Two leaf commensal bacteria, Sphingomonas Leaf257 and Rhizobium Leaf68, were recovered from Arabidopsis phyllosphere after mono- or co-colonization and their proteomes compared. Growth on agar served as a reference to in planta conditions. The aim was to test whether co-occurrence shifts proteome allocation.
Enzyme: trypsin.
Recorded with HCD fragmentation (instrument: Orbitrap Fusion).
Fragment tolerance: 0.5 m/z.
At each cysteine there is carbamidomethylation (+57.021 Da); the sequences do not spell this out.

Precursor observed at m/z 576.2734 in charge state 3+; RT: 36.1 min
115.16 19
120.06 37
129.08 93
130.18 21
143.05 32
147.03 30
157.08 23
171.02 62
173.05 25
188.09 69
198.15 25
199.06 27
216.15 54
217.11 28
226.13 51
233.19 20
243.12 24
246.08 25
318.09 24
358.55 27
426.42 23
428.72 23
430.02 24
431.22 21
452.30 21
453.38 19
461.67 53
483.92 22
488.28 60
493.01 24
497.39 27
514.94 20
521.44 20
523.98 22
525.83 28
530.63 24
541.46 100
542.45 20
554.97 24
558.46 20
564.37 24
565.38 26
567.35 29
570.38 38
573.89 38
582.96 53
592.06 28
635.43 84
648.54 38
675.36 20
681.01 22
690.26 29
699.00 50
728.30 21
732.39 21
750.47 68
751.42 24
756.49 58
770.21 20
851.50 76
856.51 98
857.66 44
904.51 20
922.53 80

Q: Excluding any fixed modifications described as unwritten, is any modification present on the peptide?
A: The answer is no.

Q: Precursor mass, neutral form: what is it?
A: Applying (m/z − 1.00728) × 3 yields 1725.798 Da.

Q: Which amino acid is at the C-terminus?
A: Lysine [K].

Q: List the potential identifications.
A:
* NTDTMNGAATDFGGKVK, 99%

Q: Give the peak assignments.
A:
120.06,imm F
129.08,y1-H2O
147.03,y1
188.09,a2
198.15,b2-H2O
199.06,b2-NH3
216.15,b2
246.08,y2
426.42,y8²⁺
461.67,y9²⁺
488.28,y5
497.39,y10²⁺
525.83,y11²⁺
570.38,precursor-H2O³⁺
582.96,y12²⁺
635.43,y6
648.54,y13²⁺
699.00,y14²⁺
732.39,y7-H2O or b15-H2O²⁺
750.47,y7
751.42,y7 M+1
756.49,y15²⁺
851.50,y8
904.51,y9-H2O
922.53,y9

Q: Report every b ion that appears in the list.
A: b2.

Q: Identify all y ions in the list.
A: y1, y2, y5, y6, y7, y8, y9, y10, y11, y12, y13, y14 and y15.

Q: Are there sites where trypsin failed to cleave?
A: It contains 1, located after K15.